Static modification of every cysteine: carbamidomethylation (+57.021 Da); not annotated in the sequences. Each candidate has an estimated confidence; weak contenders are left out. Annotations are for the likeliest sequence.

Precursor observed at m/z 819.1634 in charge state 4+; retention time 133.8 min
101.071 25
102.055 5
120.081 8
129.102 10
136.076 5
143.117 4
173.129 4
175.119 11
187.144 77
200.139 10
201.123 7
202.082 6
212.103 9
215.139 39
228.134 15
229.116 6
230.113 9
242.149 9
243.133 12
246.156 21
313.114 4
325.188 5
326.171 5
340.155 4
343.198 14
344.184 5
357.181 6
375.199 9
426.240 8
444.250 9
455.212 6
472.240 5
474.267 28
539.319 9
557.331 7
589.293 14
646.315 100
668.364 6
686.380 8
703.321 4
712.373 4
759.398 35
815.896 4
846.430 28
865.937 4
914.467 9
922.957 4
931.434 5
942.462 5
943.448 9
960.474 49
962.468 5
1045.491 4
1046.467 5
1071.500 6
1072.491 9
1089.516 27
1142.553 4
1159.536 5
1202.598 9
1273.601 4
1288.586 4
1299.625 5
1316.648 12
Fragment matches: 175.119 is y1 +R; 246.156 is y2 +A; 375.199 is y3 +E; 474.267 is y4 +V; 589.293 is y5 +D; 646.315 is y6 +G; 759.398 is y7 +L; 846.430 is y8 +S; 960.474 is y9 +N; 1089.516 is y10 +E; 1202.598 is y11 +L; 1316.648 is y12 +N; 215.139 is b2 +TL; 343.198 is b3 +Q; 557.331 is b5 +TL; 865.937 is b15^2+; 922.957 is b16^2+ +N; 942.462 is y9-H2O; 943.448 is y9-NH3; 1071.500 is y10-H2O; 1072.491 is y10-NH3; 1299.625 is y12-NH3; 325.188 is b3-H2O; 326.171 is b3-NH3; 539.319 is b5-H2O; 668.364 is b6-H2O; 187.144 is a2; 173.129 is internal SL-CO; 200.139 is internal NI-CO; 201.123 is internal SL; 202.082 is internal NS; 212.103 is internal QT-H2O; 228.134 is internal NI; 229.116 is internal ID; 230.113 is internal QT; 242.149 is internal LQ; 243.133 is internal LE; 344.184 is internal TLE; 472.240 is internal QTLE; 101.071 is imm. Q; 102.055 is imm. E
Putative peptide: TLQTLEIDLDSMKNQNINLENSLGDVEAR
Confidence: 99%
Modified residues: none | Elemental formula: C136H229N39O52S | Calculated monoisotopic mass: 3272.6194 Da | Mass error: +1.5 ppm | Matched intensity: 84% | Bonds covered: 17 of 28 | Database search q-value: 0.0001 | Protein's organism: Mus musculus | Observed mass: 3272.624 Da | Order taken from the database: T1-L2, T4-L5, E6-Q15

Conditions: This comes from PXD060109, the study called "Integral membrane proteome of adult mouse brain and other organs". The sample was obtained from Mus musculus. Recorded for this sample: genotype: wild type; material: bladder; extract: integral membrane fraction (carbonate-extracted); time: adult. The protein sample was treated with trypsin for digestion.